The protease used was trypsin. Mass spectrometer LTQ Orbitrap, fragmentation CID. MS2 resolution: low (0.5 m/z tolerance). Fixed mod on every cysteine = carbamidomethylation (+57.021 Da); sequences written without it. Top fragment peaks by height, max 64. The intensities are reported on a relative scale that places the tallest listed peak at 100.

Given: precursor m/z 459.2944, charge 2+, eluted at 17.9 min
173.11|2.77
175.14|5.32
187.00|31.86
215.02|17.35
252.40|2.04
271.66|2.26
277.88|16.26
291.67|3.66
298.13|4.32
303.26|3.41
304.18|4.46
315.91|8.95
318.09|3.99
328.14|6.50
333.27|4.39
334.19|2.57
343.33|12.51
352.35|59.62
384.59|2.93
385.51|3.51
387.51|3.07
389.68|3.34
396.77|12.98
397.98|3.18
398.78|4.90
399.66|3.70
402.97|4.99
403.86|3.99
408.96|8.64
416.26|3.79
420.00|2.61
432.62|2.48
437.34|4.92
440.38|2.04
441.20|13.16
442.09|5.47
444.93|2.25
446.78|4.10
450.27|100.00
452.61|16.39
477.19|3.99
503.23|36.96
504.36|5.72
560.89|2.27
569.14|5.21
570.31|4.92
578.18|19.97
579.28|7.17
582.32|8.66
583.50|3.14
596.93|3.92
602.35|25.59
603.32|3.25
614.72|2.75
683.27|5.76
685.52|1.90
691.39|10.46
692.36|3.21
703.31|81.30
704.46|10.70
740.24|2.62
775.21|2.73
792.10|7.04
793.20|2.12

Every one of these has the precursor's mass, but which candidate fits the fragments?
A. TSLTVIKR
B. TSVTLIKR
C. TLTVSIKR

Best fit: C
Matching the b and y ions to the spectrum gives 5 for A, 6 for B and 11 for C.

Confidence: 0.99
Marked peaks:
y1: 175.14
a2: 187.00
b2: 215.02
b3-H2O: 298.13
y2: 303.26
y6-H2O(2+): 343.33
y6(2+): 352.35
y7(2+): 408.96
y3: 416.26
precursor-H2O(2+): 450.27
y4: 503.23
y4+i: 504.36
y5: 602.35
y5+i: 603.32
y6: 703.31
y6+i: 704.46